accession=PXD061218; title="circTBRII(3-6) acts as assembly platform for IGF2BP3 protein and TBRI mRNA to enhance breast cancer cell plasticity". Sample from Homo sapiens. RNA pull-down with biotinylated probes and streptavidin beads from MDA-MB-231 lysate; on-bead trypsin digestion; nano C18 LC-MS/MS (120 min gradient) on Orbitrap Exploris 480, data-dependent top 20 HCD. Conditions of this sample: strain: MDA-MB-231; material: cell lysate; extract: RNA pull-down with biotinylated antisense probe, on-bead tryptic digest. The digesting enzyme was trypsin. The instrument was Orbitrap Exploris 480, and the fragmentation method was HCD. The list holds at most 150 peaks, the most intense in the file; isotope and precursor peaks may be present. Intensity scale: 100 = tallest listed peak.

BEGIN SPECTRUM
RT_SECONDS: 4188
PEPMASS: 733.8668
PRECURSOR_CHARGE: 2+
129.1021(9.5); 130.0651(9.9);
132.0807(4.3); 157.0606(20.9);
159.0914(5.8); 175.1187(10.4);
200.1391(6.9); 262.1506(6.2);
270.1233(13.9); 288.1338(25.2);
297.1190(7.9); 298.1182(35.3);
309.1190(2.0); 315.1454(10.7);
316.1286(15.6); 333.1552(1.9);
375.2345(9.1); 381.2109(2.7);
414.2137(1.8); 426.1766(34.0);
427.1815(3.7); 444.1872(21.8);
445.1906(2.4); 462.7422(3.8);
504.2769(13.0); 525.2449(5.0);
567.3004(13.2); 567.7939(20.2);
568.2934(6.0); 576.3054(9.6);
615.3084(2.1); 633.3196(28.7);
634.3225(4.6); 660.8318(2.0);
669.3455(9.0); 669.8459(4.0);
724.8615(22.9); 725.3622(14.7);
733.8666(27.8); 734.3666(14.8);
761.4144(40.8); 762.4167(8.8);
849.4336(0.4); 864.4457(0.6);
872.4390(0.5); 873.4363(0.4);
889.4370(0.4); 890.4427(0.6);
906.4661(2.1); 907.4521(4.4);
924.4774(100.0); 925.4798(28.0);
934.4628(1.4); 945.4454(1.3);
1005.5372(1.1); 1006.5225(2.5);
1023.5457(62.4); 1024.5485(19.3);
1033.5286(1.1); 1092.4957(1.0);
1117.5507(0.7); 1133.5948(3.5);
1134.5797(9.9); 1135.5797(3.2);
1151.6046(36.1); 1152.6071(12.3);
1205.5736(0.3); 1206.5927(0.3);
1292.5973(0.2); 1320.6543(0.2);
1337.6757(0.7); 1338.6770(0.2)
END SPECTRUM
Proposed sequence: EWQVYKEEISR, probability 99%
Monoisotopic mass: 1465.7201 Da
Precursor mass error: -0.7 ppm
Share of listed intensity explained: 90%
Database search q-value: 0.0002
From protein: Transcription factor A, mitochondrial (TFAM, Q00059)
Protein's organism: Homo sapiens
Observed mass: 1465.719 Da
Specificity: one end was not made by the enzyme
Peak labels:
924.48: y7
1023.55: y8
761.41: y6
1151.60: y9
298.12: b2-H2O
426.18: b3-H2O
633.32: y5
925.48: y7 M+1
733.87: parent 2+
288.13: a2
724.86: parent-H2O 2+
444.19: b3
567.79: y9-NH3 2+
1024.55: y8 M+1
316.13: b2
734.37: parent 2+ M+1
725.36: parent-H2O 2+ M+1
567.30: y9-H2O 2+
504.28: y4
1152.61: y9 M+1
315.15: int. WQ
175.12: y1
1134.58: y9-NH3
576.31: y9 2+
375.23: y3
669.35: y10 2+
762.42: y6 M+1
262.15: y2
568.29: y9-NH3 2+ M+1
159.09: imm. W
525.24: b4-H2O
634.32: y5 M+1
907.45: y7-NH3
669.85: y10 2+ M+1
462.74: y7 2+
427.18: b3-H2O M+1
1133.59: y9-H2O
1135.58: y9-NH3 M+1
381.21: y6 2+
1006.52: y8-NH3
445.19: b3 M+1
906.47: y7-H2O
615.31: y5-H2O
660.83: y10-NH3 2+
414.21: int. WQV
945.45: b7-H2O
1005.54: y8-H2O
1092.50: b8
1337.68: y10
1205.57: b9
1320.65: y10-NH3
1338.68: y10 M+1